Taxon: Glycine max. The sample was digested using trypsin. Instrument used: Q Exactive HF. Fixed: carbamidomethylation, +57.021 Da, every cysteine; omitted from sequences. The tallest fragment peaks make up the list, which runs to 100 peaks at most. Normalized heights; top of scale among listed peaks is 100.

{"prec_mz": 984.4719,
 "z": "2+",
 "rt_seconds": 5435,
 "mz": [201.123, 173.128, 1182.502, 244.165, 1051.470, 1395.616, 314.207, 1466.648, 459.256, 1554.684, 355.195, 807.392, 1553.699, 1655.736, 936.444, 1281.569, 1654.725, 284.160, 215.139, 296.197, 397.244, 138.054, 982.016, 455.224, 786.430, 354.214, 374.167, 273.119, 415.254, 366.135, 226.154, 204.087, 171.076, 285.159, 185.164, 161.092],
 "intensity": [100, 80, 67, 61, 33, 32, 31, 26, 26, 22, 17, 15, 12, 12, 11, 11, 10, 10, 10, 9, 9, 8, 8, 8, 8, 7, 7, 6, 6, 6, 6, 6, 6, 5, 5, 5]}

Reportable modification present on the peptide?
Negative.

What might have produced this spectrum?
TVLTSANVMDENSFSQPK - 0.99

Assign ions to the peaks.
201.123 -> b2, 173.128 -> a2, 1182.502 -> y10, 244.165 -> y2, 1051.470 -> y9, 1395.616 -> y12, 314.207 -> b3, 1466.648 -> y13, 459.256 -> y4, 355.195 -> y3-NH3, 807.392 -> y7, 1553.699 -> y14, 1655.736 -> y15+i, 936.444 -> y8, 1281.569 -> y11, 1654.725 -> y15, 215.139 -> internal-LT, 296.197 -> b3-H2O, 397.244 -> b4-H2O, 786.430 -> b8, 354.214 -> y3-H2O, 374.167 -> internal-TSAN, 273.119 -> internal-SAN, 415.254 -> b4, 226.154 -> y2-H2O

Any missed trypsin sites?
The peptide contains none.

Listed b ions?
b2, b3, b4 and b8.